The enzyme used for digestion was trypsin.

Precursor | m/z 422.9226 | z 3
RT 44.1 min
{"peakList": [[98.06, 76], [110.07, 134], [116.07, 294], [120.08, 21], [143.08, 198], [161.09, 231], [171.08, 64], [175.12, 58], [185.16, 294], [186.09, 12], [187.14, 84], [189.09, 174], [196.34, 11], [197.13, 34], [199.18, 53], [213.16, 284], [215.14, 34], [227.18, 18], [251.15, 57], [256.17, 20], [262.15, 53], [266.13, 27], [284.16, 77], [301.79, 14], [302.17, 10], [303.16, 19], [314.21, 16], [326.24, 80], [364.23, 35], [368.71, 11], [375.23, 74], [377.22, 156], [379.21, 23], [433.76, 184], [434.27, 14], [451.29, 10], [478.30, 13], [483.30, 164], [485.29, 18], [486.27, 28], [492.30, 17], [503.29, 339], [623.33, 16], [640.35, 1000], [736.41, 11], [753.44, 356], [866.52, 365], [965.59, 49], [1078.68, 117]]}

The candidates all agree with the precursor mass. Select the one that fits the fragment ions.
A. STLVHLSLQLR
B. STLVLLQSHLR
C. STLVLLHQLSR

Option: C; peptide: STLVLLHQLSR.

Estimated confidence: near certain, 99%
Peak labels: [(110.07, "imm. H"), (161.09, "a2"), (171.08, "b2-H2O"), (175.12, "y1"), (185.16, "int(LV-CO)"), (187.14, "int(TL-CO)"), (189.09, "b2"), (197.13, "int(TL-H2O)"), (199.18, "int(LL-CO)"), (213.16, "int(LV)"), (215.14, "int(TL)"), (227.18, "int(LL)"), (251.15, "int(LH)"), (262.15, "y2"), (266.13, "int(HQ)"), (284.16, "b3-H2O"), (302.17, "b3"), (314.21, "int(TLV)"), (326.24, "int(LVL)"), (364.23, "int(LLH)"), (368.71, "y6-NH3 2+"), (375.23, "y3"), (377.22, "y6 2+"), (379.21, "int(LHQ)"), (433.76, "y7 2+"), (483.30, "y8 2+"), (485.29, "y4-H2O"), (486.27, "y4-NH3"), (492.30, "int(LLHQ)"), (503.29, "y4"), (623.33, "y5-NH3"), (640.35, "y5"), (736.41, "y6-NH3"), (753.44, "y6"), (866.52, "y7"), (965.59, "y8"), (1078.68, "y9")]